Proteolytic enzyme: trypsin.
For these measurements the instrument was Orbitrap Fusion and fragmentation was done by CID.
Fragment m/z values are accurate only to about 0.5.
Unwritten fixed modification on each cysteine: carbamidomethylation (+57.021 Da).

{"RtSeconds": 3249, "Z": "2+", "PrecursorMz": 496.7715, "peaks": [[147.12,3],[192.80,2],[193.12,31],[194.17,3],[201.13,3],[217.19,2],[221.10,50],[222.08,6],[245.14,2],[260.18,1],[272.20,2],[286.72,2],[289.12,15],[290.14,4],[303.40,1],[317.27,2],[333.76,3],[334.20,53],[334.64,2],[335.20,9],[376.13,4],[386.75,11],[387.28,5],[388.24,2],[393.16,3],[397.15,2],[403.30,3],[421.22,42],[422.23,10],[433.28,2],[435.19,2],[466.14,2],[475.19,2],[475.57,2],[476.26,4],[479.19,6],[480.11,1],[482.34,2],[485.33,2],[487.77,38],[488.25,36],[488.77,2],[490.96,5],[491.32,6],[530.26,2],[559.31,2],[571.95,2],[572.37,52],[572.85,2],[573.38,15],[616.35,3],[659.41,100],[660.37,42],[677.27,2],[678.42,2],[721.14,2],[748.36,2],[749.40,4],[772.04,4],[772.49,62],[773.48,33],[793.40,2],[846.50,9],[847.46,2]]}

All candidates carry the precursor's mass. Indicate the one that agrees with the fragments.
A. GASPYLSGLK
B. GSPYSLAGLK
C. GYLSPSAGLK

Answer: C, GYLSPSAGLK. Matched b and y ions stand at 5 for A, 6 for B and 14 for C.

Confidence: high, 99%
Fragment assignments:
147.12 → y1
193.12 → a2
221.10 → b2
260.18 → y2
286.72 → y6++
334.20 → b3
386.75 → y8++
393.16 → a4
403.30 → b4-H2O
421.22 → b4
422.23 → b4 M+1
487.77 → parent-H2O++
572.37 → y6
659.41 → y7
660.37 → y7 M+1
772.49 → y8
773.48 → y8 M+1
846.50 → b9
847.46 → b9 M+1